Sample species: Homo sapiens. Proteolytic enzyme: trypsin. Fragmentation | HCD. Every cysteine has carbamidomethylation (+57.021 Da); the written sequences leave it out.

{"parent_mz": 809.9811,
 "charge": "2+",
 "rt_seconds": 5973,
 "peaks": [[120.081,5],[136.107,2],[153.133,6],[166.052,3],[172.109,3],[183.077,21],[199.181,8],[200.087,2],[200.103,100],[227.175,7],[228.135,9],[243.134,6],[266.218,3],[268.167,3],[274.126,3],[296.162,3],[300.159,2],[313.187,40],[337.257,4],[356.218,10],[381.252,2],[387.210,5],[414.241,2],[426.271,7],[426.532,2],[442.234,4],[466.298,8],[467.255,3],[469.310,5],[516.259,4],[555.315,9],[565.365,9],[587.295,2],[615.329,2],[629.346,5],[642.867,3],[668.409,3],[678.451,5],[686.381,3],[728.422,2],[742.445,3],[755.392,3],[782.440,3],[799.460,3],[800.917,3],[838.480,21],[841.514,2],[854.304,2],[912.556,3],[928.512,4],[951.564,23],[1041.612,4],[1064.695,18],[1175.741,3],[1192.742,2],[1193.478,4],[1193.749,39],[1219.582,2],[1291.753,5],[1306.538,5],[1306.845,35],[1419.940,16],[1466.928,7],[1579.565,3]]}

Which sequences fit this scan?
AQIIELLCIVEALK[Label:13C(6)] (confident)

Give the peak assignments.
200.10 b2, 313.19 b3, 951.56 y8, 838.48 y7, 183.08 b2-NH3, 356.22 internal-IIE, 555.32 b5, 565.37 y5, 466.30 y4, 199.18 internal-II-CO, 426.27 b4, 227.18 internal-II, 243.13 internal-IE, 153.13 y1, 678.45 y6, 387.21 internal-LLC, 469.31 internal-IIEL, 337.26 y3, 266.22 y2, 296.16 b3-NH3, 172.11 a2, 274.13 internal-LC, 136.11 y1-NH3, 300.16 internal-VEA

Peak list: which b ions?
b2, b3, b4 and b5.

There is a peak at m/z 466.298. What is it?
You are looking at y4 at m/z 466.298, which corresponds to the last 4 residues (EALK), charge 1+.